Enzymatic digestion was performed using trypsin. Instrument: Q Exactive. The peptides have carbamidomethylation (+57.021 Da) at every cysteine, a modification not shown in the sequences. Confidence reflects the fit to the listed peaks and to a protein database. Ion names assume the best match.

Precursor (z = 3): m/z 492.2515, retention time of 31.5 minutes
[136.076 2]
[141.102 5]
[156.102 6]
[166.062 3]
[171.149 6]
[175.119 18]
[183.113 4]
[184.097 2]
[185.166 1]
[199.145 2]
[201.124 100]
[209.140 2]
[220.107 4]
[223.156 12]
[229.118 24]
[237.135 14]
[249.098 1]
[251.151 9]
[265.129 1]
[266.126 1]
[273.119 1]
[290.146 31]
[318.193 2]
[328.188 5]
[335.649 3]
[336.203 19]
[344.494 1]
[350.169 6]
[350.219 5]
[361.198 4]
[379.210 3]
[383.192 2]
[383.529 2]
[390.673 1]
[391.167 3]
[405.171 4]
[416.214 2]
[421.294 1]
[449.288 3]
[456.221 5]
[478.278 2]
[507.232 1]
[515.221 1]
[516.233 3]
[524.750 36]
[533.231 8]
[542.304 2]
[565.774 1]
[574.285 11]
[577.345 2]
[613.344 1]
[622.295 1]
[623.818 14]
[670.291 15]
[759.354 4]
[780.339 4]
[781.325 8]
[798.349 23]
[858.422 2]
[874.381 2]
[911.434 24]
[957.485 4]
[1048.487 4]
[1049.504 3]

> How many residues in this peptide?
12 residues long.

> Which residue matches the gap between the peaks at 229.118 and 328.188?
Gap 99.070: valine (V), residue mass 99.068.

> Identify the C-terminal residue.
R, arginine.

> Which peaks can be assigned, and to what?
y1 +R	175.12
y2 +D	290.15
y3 +D	405.17
y4 +Q	533.23
y5 +H	670.29
y5^2	335.65
y6 +Q	798.35
y7 +I	911.43
y7^2	456.22
y8 +H	1048.49
y8^2	524.75
y9^2 +V	574.29
y9^3	383.19
y10^2 +V	623.82
y10^3	416.21
b2 +DI	229.12
b3 +V	328.19
y2-NH3	273.12
y4-H2O	515.22
y6-H2O	780.34
y6-NH3	781.33
y6-H2O^2	390.67
y6-NH3^2	391.17
y8-NH3^2	516.23
y9-NH3^2	565.77
a2	201.12
int. VV-CO	171.15
int. VV	199.15
int. VH-CO	209.14
int. HI-CO	223.16
int. VH	237.14
int. HI	251.15
int. QH	266.13
int. VVH	336.20
int. VHI	350.22
int. HIQ	379.21
int. IVVH	449.29
int. VHIQ	478.28
y9^3 iso1	383.53
y8 iso1	1049.50

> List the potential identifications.
DIVVHIQHQDDR, confident